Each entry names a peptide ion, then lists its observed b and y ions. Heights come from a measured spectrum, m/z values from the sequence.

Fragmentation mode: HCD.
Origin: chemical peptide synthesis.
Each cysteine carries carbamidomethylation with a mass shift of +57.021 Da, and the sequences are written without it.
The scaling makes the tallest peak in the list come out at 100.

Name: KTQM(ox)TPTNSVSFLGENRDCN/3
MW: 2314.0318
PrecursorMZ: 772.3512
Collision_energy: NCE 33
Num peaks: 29
133.06 32 y1
230.15 3 b2
293.09 3 y2
358.21 4 b3
402.70 2 b7^2
404.16 2 y6^2
459.72 4 b8^2
489.21 2 y8^2
503.24 26 b9^2
505.24 6 b4
552.77 5 b10^2
564.22 5 y4
596.29 10 b11^2
606.29 20 b5
669.82 2 b12^2
678.26 22 y5
703.34 3 b6
726.36 3 b13^2
804.39 12 b7
807.30 14 y6
864.33 100 y7
918.43 9 b8
954.47 3 b17^2
977.41 27 y8
1005.47 13 b9
1104.54 4 b10
1124.48 9 y9
1191.57 4 b11
1211.51 22 y10

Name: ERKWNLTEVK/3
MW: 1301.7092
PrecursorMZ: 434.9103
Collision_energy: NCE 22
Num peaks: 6
147.11 33 y1
246.18 100 y2
476.27 33 y4
529.27 89 b8^2
578.81 22 b9^2
589.36 11 y5

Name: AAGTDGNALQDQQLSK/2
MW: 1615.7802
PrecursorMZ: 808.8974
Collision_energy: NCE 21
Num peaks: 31
143.08 6 b2
147.11 22 y1
234.14 65 y2
301.15 21 b4
347.23 36 y3
416.18 46 b5
473.20 5 b6
475.29 27 y4
587.24 18 b7
601.31 4 y11^2
603.35 29 y5
658.28 33 b8
658.83 8 y12^2
709.35 23 y13^2
718.37 71 y6
737.86 99 y14^2
771.36 30 b9
773.38 20 y15^2
846.43 100 y7
899.42 21 b10
959.52 80 y8
1014.45 16 b11
1030.55 48 y9
1142.51 7 b12
1144.60 16 y10
1201.62 47 y11
1270.57 11 b13
1316.64 29 y12
1383.65 19 b14
1417.69 2 y13
1470.68 8 b15

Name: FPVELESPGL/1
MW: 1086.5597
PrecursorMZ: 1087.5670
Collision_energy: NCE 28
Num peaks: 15
245.13 11 b2
286.18 40 y3
344.20 12 b3
373.21 25 y4
473.24 45 b4
502.25 3 y5
586.32 43 b5
615.33 6 y6
715.37 83 b6
744.38 8 y7
802.40 100 b7
843.45 1 y8
899.45 6 b8
940.50 5 y9
956.47 8 b9

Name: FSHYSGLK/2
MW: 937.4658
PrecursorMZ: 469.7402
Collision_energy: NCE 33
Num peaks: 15
147.11 65 y1
235.11 10 b2
260.20 9 y2
317.22 12 y3
340.15 3 b6^2
352.69 100 y6^2
372.17 26 b3
396.21 65 y7^2
404.25 43 y4
535.23 6 b4
567.31 83 y5
622.26 2 b5
679.28 14 b6
704.37 36 y6
791.40 33 y7

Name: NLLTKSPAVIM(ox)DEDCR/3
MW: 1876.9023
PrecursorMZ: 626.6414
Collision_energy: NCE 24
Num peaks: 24
175.12 5 y1
228.13 38 b2
335.15 24 y2
341.22 24 b3
421.14 24 y6^2
442.27 5 b4
450.18 10 y3
462.78 14 b9^2
477.69 52 y7^2
519.32 5 b10^2
570.36 5 b5
579.22 14 y4
592.84 5 b11^2
611.27 10 y10^2
694.25 62 y5
718.83 10 y12^2
769.35 57 y13^2
825.48 24 b8
825.89 100 y14^2
841.28 67 y6
924.55 52 b9
954.37 24 y7
1037.64 10 b10
1221.52 10 y10

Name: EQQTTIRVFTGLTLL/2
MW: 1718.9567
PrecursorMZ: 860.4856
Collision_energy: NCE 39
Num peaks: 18
132.10 18 y1
245.19 96 y2
258.11 91 b2
346.23 7 y3
386.17 22 b3
429.23 7 b7^2
487.21 7 b4
857.45 60 b7
956.52 22 b8
1019.62 44 y9
1103.58 42 b9
1132.71 29 y10
1204.63 24 b10
1261.65 100 b11
1334.80 49 y12
1374.74 38 b12
1462.86 40 y13
1475.79 24 b13

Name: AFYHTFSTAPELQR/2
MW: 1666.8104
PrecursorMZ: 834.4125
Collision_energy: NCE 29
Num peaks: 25
175.12 12 y1
219.11 14 b2
303.18 4 y2
382.18 4 b3
416.26 13 y3
519.24 38 b4
545.30 1 y4
620.28 42 b5
642.36 48 y5
643.83 82 y11^2
713.39 26 y6
725.36 28 y12^2
767.35 12 b6
798.89 7 y13^2
814.44 29 y7
854.38 8 b7
901.47 64 y8
955.43 3 b8
1026.47 8 b9
1048.54 88 y9
1149.59 100 y10
1252.56 2 b11
1286.65 18 y11
1449.71 3 y12
1493.71 2 b13

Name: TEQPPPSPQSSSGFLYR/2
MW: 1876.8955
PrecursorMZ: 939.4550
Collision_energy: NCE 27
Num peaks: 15
175.12 2 y1
231.10 4 b2
359.16 5 b3
456.21 2 b4
571.29 3 y10^2
663.33 5 y12^2
711.85 23 y13^2
737.35 1 b7
760.38 100 y14^2
916.45 2 y8
1141.56 9 y10
1228.60 1 y11
1325.65 7 y12
1422.70 11 y13
1519.75 9 y14